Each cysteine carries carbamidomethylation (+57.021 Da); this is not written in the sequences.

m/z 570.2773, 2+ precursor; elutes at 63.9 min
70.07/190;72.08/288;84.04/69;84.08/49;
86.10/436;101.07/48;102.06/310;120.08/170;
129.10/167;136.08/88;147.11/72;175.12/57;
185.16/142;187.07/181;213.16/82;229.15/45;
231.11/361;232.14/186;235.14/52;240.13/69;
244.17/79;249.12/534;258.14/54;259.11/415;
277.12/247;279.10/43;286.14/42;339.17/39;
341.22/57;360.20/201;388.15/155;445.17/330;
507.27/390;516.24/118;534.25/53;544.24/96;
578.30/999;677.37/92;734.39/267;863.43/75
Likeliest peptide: EFEGVAFQGR - 0.99
PTMs: none | Chemical formula: C51H74N14O16 | Calculated monoisotopic mass: 1138.5407 Da | Backbone bonds with an ion: 8 of 9 | Source protein: uracil phosphoribosyltransferase (CNAG_02337, J9VLZ5) | Position in protein: 83-92 | Organism: Cryptococcus neoformans | Stretches of unproven order: E1-F2
Fragment ions:
578.30	y5
249.12	a2
259.11	b2-H2O
507.27	y4
445.17	b4-H2O
102.06	a1
72.08	Imm-V
734.39	y7
277.12	b2
360.20	y3
232.14	y2
187.07	internal EG
120.08	Imm-F
388.15	b3-H2O
544.24	b5-H2O
677.37	y6
863.43	y8
84.04	Imm-E-H2O
175.12	y1
101.07	Imm-Q
286.14	internal EGV

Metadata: Sample organism: Cryptococcus neoformans VNI. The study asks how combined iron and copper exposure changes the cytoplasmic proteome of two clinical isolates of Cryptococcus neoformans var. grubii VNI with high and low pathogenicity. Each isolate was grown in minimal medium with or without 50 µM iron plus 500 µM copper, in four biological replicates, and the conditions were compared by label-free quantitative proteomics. The sample: strain: clinical isolate 2807 (VNI); material: cytoplasmic protein extract of yeast cells; medium: minimal medium. Proteins were cut into peptides with trypsin. The spectra were recorded on Q Exactive HF.